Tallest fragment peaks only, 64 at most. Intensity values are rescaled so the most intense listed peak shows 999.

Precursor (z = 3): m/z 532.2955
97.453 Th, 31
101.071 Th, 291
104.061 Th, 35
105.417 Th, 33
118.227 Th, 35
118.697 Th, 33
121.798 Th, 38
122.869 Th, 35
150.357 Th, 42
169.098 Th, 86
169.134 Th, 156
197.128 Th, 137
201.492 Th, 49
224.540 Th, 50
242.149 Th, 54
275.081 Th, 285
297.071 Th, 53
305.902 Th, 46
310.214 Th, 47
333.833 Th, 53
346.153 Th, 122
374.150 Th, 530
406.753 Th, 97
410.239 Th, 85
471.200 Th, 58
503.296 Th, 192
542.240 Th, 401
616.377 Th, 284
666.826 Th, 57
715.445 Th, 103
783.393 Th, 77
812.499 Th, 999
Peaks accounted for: 503.296 [y5], 616.377 [y6], 715.445 [y7], 812.499 [y8], 406.753 [y8++], 275.081 [b3], 374.150 [b4], 471.200 [b5], 542.240 [b6], 346.153 [a4], 169.098 [internal PA], 169.134 [internal VP-CO], 197.128 [internal VP], 242.149 [internal IQ], 310.214 [internal PVL], 410.239 [internal PAIQ], 101.071 [immonium Q]
Top candidate: GC[Carbamidomethyl]GVPAIQPVLSGLAR
Probability correct: 99%
Also possible: none
Error: -0.9 ppm
Bonds covered: 8 of 15
Precursor neutral mass: 1593.865 Da

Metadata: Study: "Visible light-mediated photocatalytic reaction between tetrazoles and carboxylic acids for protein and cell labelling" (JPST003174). Digest: trypsin. The experiment used HCD for fragmentation.